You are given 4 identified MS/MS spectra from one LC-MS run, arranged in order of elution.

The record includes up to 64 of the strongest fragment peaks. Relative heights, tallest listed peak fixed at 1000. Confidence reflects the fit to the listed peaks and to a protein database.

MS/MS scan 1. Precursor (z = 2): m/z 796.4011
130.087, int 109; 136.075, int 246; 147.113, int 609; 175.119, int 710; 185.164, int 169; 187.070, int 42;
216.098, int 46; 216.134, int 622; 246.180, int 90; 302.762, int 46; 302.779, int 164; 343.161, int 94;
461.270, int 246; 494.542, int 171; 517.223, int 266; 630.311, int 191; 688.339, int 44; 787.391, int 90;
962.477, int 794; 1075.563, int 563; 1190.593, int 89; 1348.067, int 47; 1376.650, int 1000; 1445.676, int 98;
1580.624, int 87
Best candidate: SKGEDIGDDTITNVK
Assignment confidence: 0.90
Also possible: n/a
Calculated mass: 1590.7737 Da; Matched intensity: 73%; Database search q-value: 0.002; Neutral mass: 1590.788 Da
What each peak is: y1+ at 147.113, y2+ at 246.180, y4+ at 461.270, y9+ at 962.477, y10+ at 1075.563, y11+ at 1190.593, y13+ at 1376.650, b2+ at 216.134, b5+ at 517.223, b6+ at 630.311, b14+ at 1445.676, y1-NH3+ at 130.087, parent-H2O++ at 787.391, internal GE at 187.070, internal TN at 216.098

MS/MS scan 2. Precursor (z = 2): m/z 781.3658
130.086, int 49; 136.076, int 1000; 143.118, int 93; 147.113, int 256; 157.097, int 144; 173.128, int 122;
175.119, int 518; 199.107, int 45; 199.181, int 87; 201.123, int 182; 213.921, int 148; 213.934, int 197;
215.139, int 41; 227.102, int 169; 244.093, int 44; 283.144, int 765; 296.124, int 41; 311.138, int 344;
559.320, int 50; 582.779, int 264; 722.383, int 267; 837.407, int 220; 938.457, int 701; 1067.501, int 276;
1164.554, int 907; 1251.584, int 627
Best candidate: YFSPETDYAALER
Assignment confidence: 0.99
Also possible: n/a
Calculated mass: 1560.7096 Da; Matched intensity: 81%; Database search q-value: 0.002; Neutral mass: 1560.717 Da
What each peak is: y1+ at 175.119, y5+ at 559.320, y6+ at 722.383, y7+ at 837.407, y8+ at 938.457, y9+ at 1067.501, y10+ at 1164.554, y10++ at 582.779, y11+ at 1251.584, b2+ at 311.138, a2+ at 283.144, internal PE-CO at 199.107, internal PE at 227.102, Imm-Y at 136.076

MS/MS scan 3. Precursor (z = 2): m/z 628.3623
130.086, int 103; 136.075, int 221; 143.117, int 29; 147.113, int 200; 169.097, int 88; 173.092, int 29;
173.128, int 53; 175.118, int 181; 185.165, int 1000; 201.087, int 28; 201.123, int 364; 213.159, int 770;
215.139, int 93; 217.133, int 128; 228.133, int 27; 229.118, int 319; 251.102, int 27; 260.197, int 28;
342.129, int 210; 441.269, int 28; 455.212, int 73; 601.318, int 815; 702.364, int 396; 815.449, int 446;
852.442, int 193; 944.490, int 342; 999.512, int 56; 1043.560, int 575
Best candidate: LVVEITPDEIK
Assignment confidence: 0.99
Also possible: n/a
Calculated mass: 1254.7071 Da; Matched intensity: 84%; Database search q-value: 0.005; Neutral mass: 1254.710 Da
What each peak is: y1+ at 147.113, y2+ at 260.197, y5+ at 601.318, y6+ at 702.364, y7+ at 815.449, y8+ at 944.490, y9+ at 1043.560, b2+ at 213.159, b4+ at 441.269, y1-NH3+ at 130.086, a2+ at 185.165, internal VE-CO at 201.123, internal IT at 215.139, internal VE at 229.118, internal PDE at 342.129, internal PDEI at 455.212

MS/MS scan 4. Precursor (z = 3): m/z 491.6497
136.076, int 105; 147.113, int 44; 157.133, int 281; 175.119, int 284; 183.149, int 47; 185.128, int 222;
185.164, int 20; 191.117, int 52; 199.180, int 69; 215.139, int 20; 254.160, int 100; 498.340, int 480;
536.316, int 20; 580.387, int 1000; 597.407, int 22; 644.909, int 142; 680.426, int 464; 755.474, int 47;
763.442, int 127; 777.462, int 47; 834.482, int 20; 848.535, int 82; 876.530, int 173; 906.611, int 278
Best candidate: LAEPRPIVVPILR
Assignment confidence: 0.99
Also possible: n/a
Calculated mass: 1471.9239 Da; Matched intensity: 86%; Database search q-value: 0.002; Neutral mass: 1471.927 Da
What each peak is: y1+ at 175.119, y4+ at 498.340, y5+ at 597.407, y8+ at 906.611, y10++ at 580.387, y11++ at 644.909, y12++ at 680.426, b2+ at 185.128, b7+ at 777.462, b8+ at 876.530, a2+ at 157.133, a8+ at 848.535, internal PR at 254.160

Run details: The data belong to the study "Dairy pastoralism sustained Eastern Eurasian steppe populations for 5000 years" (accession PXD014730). Conditions of this sample: organism: Homo sapiens (ancient); material: dental calculus; extract: demineralized, SP3 protein extraction. enzyme=trypsin. Which instrument? Q Exactive.